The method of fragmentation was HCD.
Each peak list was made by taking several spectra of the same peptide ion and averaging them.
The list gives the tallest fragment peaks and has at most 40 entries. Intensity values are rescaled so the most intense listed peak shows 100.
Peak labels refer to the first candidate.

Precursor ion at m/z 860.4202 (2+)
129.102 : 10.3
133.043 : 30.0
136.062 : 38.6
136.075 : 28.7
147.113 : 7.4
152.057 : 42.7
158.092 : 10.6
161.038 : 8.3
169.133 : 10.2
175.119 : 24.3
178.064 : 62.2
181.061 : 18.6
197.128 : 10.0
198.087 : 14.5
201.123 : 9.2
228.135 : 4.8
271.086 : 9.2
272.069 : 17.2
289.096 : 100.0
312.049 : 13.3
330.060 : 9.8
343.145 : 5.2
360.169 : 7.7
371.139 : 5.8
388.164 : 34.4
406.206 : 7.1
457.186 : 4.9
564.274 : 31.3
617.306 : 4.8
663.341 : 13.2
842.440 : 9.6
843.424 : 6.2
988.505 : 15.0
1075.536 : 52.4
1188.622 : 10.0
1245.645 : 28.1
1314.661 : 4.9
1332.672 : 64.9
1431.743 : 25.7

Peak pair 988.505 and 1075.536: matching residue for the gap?
Spacing 87.031 -> serine (S), residue mass 87.032.

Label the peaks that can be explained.
133.043: a1 | 158.092: y1-NH3 | 169.133: int PV-CO | 175.119: y1 | 197.128: int PV | 201.123: int LS | 228.135: int QV | 271.086: b2-H2O | 272.069: b2-NH3 | 289.096: b2 | 360.169: a3 | 371.139: b3-NH3 | 388.164: b3 | 406.206: y4 | 457.186: b4-H2O | 564.274: y6 | 663.341: y7 | 842.440: y9-NH3 | 988.505: y10 | 1075.536: y11 | 1188.622: y12 | 1245.645: y13 | 1332.672: y14 | 1431.743: y15

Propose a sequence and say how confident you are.
C(cam)QVSGLSEPVVGTGSSR
Conf.: confident